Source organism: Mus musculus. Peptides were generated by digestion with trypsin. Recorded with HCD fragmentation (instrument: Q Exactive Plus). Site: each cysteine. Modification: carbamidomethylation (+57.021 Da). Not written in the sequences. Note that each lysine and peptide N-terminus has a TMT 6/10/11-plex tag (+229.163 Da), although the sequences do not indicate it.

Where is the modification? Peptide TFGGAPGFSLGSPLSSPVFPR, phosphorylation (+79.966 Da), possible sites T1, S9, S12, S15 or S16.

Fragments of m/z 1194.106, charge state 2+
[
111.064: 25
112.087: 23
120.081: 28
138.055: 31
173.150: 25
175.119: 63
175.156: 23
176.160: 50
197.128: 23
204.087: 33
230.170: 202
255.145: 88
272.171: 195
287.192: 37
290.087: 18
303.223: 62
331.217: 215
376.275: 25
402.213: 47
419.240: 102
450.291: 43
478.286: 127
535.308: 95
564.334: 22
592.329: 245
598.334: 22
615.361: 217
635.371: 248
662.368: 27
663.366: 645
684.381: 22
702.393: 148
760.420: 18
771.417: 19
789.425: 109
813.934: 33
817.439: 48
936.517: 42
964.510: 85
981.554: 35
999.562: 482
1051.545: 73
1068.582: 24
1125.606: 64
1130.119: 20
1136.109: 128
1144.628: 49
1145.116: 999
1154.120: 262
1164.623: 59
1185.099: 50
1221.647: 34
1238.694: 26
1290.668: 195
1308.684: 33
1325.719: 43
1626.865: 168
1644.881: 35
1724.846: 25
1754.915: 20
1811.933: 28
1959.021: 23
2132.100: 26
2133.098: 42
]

The modification sits at S12, so the peptide is TFGGAPGFSLGS[Phospho]PLSSPVFPR. b9 at 1051.545, b10 at 1164.623 and b11 at 1221.647 will fit S12 but will not fit S9. The ion evidence from y7 at 789.425 and y9 at 999.562 matches a modified S12 and not a modification on S15. When tested against y6 at 702.393, y7 at 789.425 and y9 at 999.562, the placement at S12 holds and the placement at S16 does not.

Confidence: 98%
Annotated peaks:
112.087	imm R-NH3
120.081	imm F
175.119	y1
197.128	internal PV
230.170	whole tag
255.145	y2-NH3
272.171	y2
303.223	a1
331.217	b1
402.213	y3-NH3
419.240	y3
450.291	a2
478.286	b2
535.308	b3
564.334	a4
592.329	b4
598.334	y5-NH3
615.361	y5
635.371	a5
663.366	b5
684.381	y6-H2O
702.393	y6
760.420	b6
771.417	y7-H2O
789.425	y7
813.934	y16-H3PO4(2+)
817.439	b7
936.517	a8
964.510	b8
981.554	y9-H2O
999.562	y9
1051.545	b9
1068.582	y10-H3PO4
1125.606	y11-H3PO4
1145.116	p-H3PO4(2+)
1164.623	b10
1185.099	p-H2O(2+)
1221.647	b11
1238.694	y12-H3PO4
1290.668	b12-H3PO4
1325.719	y13-H3PO4
1626.865	y16-H3PO4
1724.846	y16
1754.915	y18-H3PO4
1811.933	y19-H3PO4
1959.021	y20-H3PO4